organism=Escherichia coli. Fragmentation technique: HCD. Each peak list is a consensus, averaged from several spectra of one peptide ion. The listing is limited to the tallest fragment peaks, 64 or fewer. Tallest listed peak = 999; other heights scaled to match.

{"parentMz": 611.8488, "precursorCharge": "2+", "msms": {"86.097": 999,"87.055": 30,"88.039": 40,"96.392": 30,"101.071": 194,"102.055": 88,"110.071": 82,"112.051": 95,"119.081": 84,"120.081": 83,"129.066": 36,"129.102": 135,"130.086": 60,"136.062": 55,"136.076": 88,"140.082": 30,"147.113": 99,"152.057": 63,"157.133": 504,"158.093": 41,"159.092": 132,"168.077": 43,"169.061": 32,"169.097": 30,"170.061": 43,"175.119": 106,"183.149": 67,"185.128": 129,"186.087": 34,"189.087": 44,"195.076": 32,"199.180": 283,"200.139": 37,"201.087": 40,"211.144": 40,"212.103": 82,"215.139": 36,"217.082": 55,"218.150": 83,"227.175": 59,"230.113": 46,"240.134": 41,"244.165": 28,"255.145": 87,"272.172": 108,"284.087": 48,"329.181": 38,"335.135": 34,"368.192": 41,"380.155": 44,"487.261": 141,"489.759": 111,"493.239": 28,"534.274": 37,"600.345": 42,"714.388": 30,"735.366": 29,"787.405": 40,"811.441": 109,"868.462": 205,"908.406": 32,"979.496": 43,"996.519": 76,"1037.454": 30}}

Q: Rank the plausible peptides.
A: LIQGPNISQPR (99%)

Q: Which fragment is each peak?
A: 86.10 [L/I immonium] | 87.06 [N immonium] | 101.07 [Q immonium] | 158.09 [y1-NH3] | 175.12 [y1] | 186.09 [int. QG] | 199.18 [a2] | 212.10 [int. PN] | 227.18 [b2] | 255.15 [y2-NH3] | 272.17 [y2] | 329.18 [int. ISQ] | 487.26 [y4] | 489.76 [y9-H2O++] | 600.35 [y5] | 714.39 [y6] | 811.44 [y7] | 868.46 [y8] | 979.50 [y9-NH3] | 996.52 [y9]